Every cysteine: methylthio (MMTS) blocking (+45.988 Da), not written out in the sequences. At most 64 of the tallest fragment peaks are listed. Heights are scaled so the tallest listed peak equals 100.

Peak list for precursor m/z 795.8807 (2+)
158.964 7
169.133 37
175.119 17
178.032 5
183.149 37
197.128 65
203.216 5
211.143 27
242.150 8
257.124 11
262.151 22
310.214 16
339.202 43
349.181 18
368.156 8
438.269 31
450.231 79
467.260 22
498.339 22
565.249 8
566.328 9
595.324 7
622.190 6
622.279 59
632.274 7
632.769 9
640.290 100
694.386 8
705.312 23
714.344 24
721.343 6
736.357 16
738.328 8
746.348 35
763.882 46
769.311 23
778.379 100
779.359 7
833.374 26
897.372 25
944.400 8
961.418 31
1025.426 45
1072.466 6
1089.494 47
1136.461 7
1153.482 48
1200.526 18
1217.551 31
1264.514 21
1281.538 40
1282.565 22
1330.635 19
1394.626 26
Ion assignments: y1 175.119 | y2 262.151 | y3 349.181 | y4 450.231 | y5 565.249 | y6 622.279 | y7 769.311 | y8 897.372 | y9 1025.426 | y10 1153.482 | y11 1281.538 | y12 1394.626 | y13++ 746.348 | b2 197.128 | b3 310.214 | b4 438.269 | b5 566.328 | b6 694.386 | y7-CH4SO 705.312 | y8-CH4SO 833.374 | y10-CH4SO 1089.494 | y10-NH3 1136.461 | y11-CH4SO 1217.551 | y11-NH3 1264.514 | y11-H2O++ 632.274 | y11-NH3++ 632.769 | y12-CH4SO 1330.635 | y13-CH4SO++ 714.344 | a2 169.133 | precursor-CH4SO++ 763.882 | int(PI-CO) 183.149 | int(PI) 211.143 | int(IQ) 242.150 | int(QQ) 257.124 | int(PIQ) 339.202 | int(PIQQ) 467.260
Candidate: VPIQQQQM[Oxidation]GDTSSR - 99%
Modifications: oxidation on M8
Formula: C63H107N21O25S
Calculated mass: 1589.7468 Da
Mass error: +0.0 ppm
Bond coverage: 13 of 13
Protein: General negative regulator of transcription subunit 4 (MOT2, P34909)
Observed mass: 1589.747 Da
Stretches of unproven order: none

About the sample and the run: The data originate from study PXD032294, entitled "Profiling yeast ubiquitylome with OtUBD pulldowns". Origin (species): Saccharomyces cerevisiae. The sample: material: whole cell lysate, affinity pulldown eluate; medium: YPD; time: mid-exponential phase. Proteolytic enzyme: trypsin. Instrument: Q Exactive.